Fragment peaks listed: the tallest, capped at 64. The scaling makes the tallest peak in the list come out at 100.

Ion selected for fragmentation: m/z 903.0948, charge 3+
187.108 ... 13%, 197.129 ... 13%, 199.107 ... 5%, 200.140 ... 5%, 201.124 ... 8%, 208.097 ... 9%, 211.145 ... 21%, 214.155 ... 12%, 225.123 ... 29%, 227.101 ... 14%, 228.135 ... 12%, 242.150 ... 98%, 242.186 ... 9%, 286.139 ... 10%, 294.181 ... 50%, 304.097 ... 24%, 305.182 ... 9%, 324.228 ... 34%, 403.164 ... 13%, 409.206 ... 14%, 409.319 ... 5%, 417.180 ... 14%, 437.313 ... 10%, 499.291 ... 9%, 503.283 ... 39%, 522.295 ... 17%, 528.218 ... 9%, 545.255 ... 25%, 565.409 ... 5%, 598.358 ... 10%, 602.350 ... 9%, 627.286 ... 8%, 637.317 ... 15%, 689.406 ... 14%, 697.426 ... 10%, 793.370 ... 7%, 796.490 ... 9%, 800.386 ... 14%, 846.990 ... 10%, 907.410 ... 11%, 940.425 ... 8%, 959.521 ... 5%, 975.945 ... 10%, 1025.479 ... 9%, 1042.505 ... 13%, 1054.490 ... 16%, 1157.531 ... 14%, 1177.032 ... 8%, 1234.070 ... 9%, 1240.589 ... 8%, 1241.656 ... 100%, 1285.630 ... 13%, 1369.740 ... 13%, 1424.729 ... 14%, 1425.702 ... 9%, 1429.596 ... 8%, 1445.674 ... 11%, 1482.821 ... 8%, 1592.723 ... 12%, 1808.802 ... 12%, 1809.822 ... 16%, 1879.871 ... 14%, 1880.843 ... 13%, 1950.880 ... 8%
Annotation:
  294.181 y2
  409.206 y3
  522.295 y4
  637.317 y5
  800.386 y6
  1042.505 y8
  1157.531 y9
  1285.630 y10
  1445.674 y11
  1592.723 y12
  1808.802 y14
  1879.871 y15
  940.425 y15^2+
  1950.880 y16
  975.945 y16^2+
  1025.479 y17^2+
  1177.032 y20^2+
  242.150 b2
  225.123 b2-NH3
  214.155 a2
  286.139 int. DVA
  304.097 int. GMD
  403.164 int. GMDV
  417.180 int. IGMD
Best match: IQIGMDVAASEFC(cam)KDELYDLDFK (99%)
PTMs: carbamidomethylation on C13 | Molecular formula: C120H183N27O40S2 | Monoisotopic mass: 2706.2557 Da | Intensity explained: 44% | Cleavages seen: 16 of 22 | Protein: Enolase (DPMN_159151, A0A9D4IQG2) | Location: 240-262 | Organism: Dreissena polymorpha | Neutral mass: 2706.263 Da | Order not fixed by the main ion series: I1-Q2, G4-D6, S10-E11, E16-L17, F22-K23

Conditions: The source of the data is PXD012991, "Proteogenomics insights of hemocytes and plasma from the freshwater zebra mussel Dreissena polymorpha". The origin of the sample is Dreissena polymorpha. Digest: trypsin. Spectra were acquired on Q Exactive.